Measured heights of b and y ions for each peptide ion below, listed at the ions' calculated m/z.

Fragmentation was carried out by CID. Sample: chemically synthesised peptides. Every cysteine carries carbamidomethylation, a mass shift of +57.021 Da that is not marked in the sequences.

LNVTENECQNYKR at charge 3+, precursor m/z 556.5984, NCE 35
228.134(17) b2
327.203(6) b3
428.250(1) b4
434.708(4) y6 2+
499.230(2) y7 2+
620.772(33) y9 2+
671.336(78) b6
720.830(100) y11 2+
777.852(22) y12 2+

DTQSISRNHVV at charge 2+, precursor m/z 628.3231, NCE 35
217.155(2) y2
354.214(1) y3
412.741(1) y7 2+
432.173(3) b4
468.257(1) y4
520.249(100) b9 2+
545.257(1) b5
569.784(97) b10 2+
570.810(23) y10 2+
711.390(14) y6
788.390(3) b7
824.474(4) y7
902.433(7) b8
911.506(7) y8
1039.492(11) b9

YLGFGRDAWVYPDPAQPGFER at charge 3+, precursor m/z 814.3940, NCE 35
277.155(5) b2
303.156(2) y5 2+
304.162(2) y2
334.176(2) b3
347.687(1) b6 2+
402.704(5) y7 2+
440.719(1) b8 2+
451.230(15) y3
508.251(4) y4
533.759(7) b9 2+
538.266(5) b5
557.270(100) y10 2+
583.293(23) b10 2+
605.304(48) y5
638.801(64) y11 2+
664.825(41) b11 2+
688.336(15) y12 2+
694.367(7) b6
713.351(25) b12 2+
733.363(12) y6
770.865(23) b13 2+
781.375(31) y13 2+
819.391(5) b14 2+
854.910(10) b15 2+
874.407(5) y15 2+
880.431(10) b8
901.453(31) y8
918.939(56) b16 2+
952.458(4) y16 2+
980.969(10) y17 2+
1016.480(15) y9
1054.503(9) y18 2+
1066.510(11) b9
1069.510(5) b19 2+
1083.014(48) y19 2+
1113.532(83) y10
1134.031(10) b20 2+
1139.556(4) y20 2+
1165.579(41) b10
1276.596(14) y11
1328.642(52) b11
1375.664(2) y12
1425.695(5) b12
1540.722(4) b13